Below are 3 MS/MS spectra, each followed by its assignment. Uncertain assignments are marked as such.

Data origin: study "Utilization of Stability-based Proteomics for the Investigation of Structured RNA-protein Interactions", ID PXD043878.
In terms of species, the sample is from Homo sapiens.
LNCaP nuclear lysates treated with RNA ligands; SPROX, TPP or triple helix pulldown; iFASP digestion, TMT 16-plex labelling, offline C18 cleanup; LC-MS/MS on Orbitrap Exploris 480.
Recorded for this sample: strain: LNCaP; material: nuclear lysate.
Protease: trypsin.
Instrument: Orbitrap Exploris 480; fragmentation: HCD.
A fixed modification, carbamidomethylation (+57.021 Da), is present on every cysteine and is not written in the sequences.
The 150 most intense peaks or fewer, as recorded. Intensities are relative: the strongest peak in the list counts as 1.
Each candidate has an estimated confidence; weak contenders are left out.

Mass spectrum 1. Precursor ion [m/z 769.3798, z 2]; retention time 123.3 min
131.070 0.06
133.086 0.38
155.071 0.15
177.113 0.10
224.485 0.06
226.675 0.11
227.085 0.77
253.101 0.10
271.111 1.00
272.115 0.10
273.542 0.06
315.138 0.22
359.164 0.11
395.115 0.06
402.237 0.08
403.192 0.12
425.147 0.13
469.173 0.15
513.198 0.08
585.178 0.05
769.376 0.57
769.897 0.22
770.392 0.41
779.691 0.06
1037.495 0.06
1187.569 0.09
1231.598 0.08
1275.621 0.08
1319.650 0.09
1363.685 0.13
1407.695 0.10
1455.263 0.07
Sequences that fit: unknown

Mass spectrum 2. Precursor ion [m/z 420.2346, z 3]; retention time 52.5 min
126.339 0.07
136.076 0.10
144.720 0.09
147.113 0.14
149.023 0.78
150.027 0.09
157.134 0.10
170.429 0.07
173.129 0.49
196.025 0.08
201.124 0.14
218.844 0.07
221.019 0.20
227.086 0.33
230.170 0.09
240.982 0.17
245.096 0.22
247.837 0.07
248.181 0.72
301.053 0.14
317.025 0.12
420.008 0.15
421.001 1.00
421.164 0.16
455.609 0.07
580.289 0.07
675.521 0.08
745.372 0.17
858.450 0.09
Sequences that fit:
* SLLSLPEKEDK, medium
Marked peaks:
* 147.11 = y1
* 173.13 = a2
* 201.12 = b2
* 745.37 = y6
* 858.45 = y7

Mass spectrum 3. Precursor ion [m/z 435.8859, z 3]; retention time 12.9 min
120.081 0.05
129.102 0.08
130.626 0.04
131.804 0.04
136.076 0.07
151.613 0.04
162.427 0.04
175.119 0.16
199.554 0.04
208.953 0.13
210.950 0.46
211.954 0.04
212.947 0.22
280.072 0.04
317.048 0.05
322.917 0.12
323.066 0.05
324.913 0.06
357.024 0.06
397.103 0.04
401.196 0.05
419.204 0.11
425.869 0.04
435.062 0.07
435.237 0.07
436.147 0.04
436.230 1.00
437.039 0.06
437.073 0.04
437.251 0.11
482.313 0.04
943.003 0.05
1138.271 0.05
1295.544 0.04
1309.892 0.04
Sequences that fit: no confident match